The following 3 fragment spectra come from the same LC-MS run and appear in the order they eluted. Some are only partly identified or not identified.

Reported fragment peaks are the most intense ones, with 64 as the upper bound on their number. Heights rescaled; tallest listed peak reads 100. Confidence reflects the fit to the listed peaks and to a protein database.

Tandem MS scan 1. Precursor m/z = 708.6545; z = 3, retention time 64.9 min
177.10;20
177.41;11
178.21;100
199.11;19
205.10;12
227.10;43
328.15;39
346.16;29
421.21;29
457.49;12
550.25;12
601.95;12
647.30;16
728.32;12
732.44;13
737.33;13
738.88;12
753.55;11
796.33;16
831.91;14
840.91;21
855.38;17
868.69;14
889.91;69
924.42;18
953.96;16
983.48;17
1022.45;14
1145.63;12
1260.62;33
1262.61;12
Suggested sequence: no peptide assigned
Neutral mass: 2122.942 Da

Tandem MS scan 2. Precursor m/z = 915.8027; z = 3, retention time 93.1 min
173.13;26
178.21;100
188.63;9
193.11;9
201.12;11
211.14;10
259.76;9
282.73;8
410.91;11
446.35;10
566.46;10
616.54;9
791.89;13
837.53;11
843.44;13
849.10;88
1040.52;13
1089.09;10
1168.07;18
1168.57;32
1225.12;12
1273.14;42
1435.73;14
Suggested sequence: no reliable match
Neutral mass: 2744.386 Da

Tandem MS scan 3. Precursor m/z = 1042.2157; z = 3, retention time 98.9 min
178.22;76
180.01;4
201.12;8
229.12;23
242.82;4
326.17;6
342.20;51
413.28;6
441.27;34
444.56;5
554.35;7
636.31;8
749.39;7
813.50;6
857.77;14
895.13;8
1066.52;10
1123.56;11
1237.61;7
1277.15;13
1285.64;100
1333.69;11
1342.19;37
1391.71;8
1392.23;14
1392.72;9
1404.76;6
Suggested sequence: unidentified
Neutral mass: 3123.625 Da

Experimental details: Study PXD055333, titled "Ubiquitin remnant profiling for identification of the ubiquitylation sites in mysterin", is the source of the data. The sample derives from Homo sapiens. Protease for the digest: trypsin. Fragmentation by HCD; spectra measured on Orbitrap Fusion Lumos.